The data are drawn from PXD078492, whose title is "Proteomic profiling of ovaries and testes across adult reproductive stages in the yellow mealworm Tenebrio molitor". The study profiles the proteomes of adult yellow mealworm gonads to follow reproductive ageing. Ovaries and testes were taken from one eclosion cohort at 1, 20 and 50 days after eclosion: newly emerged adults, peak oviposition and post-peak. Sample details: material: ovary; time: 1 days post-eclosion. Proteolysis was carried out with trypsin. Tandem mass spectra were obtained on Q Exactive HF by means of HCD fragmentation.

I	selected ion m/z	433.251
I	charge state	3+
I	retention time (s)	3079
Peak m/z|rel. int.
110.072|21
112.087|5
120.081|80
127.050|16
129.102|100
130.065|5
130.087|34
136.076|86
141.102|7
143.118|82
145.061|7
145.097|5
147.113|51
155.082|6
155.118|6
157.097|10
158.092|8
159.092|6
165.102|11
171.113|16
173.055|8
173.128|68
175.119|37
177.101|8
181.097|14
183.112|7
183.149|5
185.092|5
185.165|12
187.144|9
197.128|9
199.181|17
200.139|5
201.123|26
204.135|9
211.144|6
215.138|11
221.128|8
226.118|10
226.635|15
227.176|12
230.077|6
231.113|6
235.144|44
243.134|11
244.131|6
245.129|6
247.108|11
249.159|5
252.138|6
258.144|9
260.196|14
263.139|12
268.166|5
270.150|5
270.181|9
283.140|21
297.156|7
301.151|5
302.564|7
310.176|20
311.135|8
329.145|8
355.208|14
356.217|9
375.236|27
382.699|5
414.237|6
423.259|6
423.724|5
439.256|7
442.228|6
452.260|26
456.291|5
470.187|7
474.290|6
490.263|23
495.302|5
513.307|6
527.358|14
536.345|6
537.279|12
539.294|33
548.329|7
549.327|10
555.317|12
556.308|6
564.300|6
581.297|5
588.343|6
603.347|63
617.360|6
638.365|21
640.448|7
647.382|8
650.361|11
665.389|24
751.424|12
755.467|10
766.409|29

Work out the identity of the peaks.
- 147.113: y1
- 260.196: y2
- 187.144: y3²⁺
- 527.358: y5
- 755.467: y7
- 171.113: b2
- 129.102: y1-H2O
- 130.087: y1-NH3
- 555.317: y10-H2O²⁺
- 263.139: b5-H2O²⁺
- 143.118: a2

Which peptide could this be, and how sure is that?
AVEDKDIGPLIK - 0.99

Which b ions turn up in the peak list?
b2.

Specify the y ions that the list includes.
y1, y2, y3, y5 and y7.